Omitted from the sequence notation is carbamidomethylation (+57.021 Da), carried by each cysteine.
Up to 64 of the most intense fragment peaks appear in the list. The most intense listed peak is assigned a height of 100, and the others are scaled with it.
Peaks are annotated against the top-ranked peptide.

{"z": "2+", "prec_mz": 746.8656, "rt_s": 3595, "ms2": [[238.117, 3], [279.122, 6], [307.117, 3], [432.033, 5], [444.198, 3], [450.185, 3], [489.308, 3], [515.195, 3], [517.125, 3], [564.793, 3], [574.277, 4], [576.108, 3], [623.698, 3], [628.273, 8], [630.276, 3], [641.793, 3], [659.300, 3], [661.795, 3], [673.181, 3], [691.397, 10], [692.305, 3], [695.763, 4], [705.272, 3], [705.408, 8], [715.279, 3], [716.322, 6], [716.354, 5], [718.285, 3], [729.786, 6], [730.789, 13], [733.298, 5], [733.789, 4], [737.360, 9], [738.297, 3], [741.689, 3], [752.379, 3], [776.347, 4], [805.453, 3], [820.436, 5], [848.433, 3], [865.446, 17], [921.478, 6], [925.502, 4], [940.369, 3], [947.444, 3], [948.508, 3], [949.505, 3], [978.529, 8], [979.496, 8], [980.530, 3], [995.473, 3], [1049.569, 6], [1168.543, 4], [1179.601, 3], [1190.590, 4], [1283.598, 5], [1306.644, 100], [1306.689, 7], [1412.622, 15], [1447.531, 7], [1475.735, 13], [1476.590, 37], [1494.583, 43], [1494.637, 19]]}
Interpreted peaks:
515.195 b5
628.273 b6
705.408 y7
848.433 y8-NH3
865.446 y8
978.529 y9
1049.569 y10
1306.644 y12
Match: ADPCALCSLTSIGK, probability 90%
Intensity explained: 31%
Backbone bonds with an ion: 5 of 13
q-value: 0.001
Measured neutral mass: 1491.717 Da

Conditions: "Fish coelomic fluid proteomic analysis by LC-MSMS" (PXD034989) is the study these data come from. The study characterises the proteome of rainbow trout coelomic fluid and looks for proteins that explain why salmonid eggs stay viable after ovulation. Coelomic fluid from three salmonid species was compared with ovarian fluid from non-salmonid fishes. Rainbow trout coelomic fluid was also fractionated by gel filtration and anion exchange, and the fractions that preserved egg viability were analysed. Protease: trypsin. For these measurements the instrument was timsTOF Pro.